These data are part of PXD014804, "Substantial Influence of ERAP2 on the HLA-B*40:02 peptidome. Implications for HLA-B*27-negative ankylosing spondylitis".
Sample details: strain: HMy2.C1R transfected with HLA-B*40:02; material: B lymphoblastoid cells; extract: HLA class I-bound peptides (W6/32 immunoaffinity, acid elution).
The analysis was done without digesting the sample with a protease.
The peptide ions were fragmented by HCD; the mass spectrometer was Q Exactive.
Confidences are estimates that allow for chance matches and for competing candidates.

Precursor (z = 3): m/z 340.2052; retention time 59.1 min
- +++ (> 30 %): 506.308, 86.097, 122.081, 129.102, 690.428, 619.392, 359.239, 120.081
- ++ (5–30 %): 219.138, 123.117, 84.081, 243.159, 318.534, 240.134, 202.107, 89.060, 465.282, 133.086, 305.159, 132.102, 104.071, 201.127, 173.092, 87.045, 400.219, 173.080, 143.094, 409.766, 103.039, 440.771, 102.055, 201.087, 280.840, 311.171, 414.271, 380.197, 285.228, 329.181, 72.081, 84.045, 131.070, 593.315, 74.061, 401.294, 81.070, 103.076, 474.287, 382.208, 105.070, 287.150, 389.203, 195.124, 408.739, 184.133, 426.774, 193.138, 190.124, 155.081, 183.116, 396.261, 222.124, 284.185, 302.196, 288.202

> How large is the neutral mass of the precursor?
That works out to 1017.594 Da: (m/z − 1.00728) × 3.

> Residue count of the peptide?
Length: 9 residues.

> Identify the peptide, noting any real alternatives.
AEKALFRAL 0.99

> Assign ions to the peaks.
imm E-H2O	84.045
imm K-NH3	84.081
imm L/I	86.097
imm E	102.055
imm F	120.081
y1	132.102
a2	173.092
b2	201.087
b3-H2O	311.171
b3	329.181
y3	359.239
b4-H2O	382.208
b4	400.219
b7 2+	408.739
y7 2+	409.766
y8-H2O 2+	465.282
y8 2+	474.287
y4	506.308
y5	619.392
y6	690.428

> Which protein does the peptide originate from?
Nucleolar protein 56 (NOP56, O00567), residues 331 to 339 (shared; other genes: 1).